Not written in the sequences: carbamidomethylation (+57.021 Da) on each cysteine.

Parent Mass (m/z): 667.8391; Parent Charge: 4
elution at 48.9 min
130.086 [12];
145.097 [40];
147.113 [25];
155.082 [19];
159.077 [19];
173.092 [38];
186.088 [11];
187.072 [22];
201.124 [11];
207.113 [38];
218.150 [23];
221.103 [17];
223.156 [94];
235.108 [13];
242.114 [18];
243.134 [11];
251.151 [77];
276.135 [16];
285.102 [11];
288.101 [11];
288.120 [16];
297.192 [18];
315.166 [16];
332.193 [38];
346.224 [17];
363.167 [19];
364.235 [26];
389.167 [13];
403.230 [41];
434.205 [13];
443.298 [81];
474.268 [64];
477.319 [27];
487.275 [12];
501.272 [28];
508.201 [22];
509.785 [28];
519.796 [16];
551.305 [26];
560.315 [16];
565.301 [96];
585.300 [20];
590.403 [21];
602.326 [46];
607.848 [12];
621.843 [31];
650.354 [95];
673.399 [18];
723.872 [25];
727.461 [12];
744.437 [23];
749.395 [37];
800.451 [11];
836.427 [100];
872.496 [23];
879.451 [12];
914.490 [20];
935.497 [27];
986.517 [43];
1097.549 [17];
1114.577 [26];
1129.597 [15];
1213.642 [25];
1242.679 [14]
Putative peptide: HILILHNCQLGM(ox)TGEVSFQAANAK [high, 99%]
Molecular formula: C115H186N34O35S2
Bond coverage: 19 of 23
From protein: Titin (TTN, Q8WZ42)
Residues: 12732-12755
Measured neutral mass: 2667.327 Da
Order not fixed by the main ion series: H1-I2, N7-C8, T13-E15
Assignments:
130.086 [12] [y1-NH3];
145.097 [40] [none];
147.113 [25] [y1];
155.082 [19] [none];
159.077 [19] [internal TG];
173.092 [38] [none];
186.088 [11] [internal AN];
187.072 [22] [internal GE];
201.124 [11] [y2-NH3];
207.113 [38] [internal SF-CO];
218.150 [23] [y2];
221.103 [17] [none];
223.156 [94] [a2];
235.108 [13] [internal SF];
242.114 [18] [none];
243.134 [11] [none];
251.151 [77] [b2];
276.135 [16] [internal FQ];
285.102 [11] [none];
288.101 [11] [none];
288.120 [16] [internal TGE];
297.192 [18] [none];
315.166 [16] [y3-NH3];
332.193 [38] [y3];
346.224 [17] [b3-H2O];
363.167 [19] [internal SFQ];
364.235 [26] [b3];
389.167 [13] [none];
403.230 [41] [y4];
434.205 [13] [internal SFQA];
443.298 [81] [none];
474.268 [64] [y5];
477.319 [27] [b4];
487.275 [12] [none];
501.272 [28] [b8^2];
508.201 [22] [none];
509.785 [28] [none];
519.796 [16] [none];
551.305 [26] [none];
560.315 [16] [none];
565.301 [96] [b9^2];
585.300 [20] [y6-NH3];
590.403 [21] [b5];
602.326 [46] [y6];
607.848 [12] [none];
621.843 [31] [b10^2];
650.354 [95] [b11^2];
673.399 [18] [none];
723.872 [25] [b12^2];
727.461 [12] [b6];
744.437 [23] [none];
749.395 [37] [y7];
800.451 [11] [none];
836.427 [100] [y8];
872.496 [23] [none];
879.451 [12] [none];
914.490 [20] [none];
935.497 [27] [y9];
986.517 [43] [none];
1097.549 [17] [none];
1114.577 [26] [none];
1129.597 [15] [b9];
1213.642 [25] [none];
1242.679 [14] [b10]

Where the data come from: The sample derives from Homo sapiens. Recorded for this sample: clinical group: histologically normal; time: fetal; material: heart; extract: SDS-PAGE gel protein fractionation; method: gel fractionation, LTQ Orbitrap Velos; fraction: 04. The enzyme used for digestion was trypsin. Fragmentation: HCD.